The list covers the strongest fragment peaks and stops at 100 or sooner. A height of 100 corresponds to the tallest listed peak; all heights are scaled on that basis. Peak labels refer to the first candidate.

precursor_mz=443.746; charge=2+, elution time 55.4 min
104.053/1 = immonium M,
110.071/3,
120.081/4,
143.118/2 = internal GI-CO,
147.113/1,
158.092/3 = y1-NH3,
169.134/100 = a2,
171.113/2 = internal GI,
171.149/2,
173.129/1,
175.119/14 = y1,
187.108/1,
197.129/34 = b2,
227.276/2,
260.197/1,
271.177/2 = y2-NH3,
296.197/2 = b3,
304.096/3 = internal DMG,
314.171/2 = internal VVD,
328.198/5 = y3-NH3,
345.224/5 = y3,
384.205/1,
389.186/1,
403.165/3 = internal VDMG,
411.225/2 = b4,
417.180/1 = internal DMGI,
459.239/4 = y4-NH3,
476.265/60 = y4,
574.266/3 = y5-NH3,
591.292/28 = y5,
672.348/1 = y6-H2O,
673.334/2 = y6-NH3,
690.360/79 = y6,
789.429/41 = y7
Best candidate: PVVDMGIR
Estimated probability: 99%
Monoisotopic mass: 885.4742 Da | Explained intensity: 96% | Bonds covered: 6 of 7 | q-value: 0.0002 | Measured neutral mass: 885.477 Da | Termini: one end was not made by the enzyme

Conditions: Peptides were produced with trypsin as the protease. Spectra were acquired by HCD fragmentation.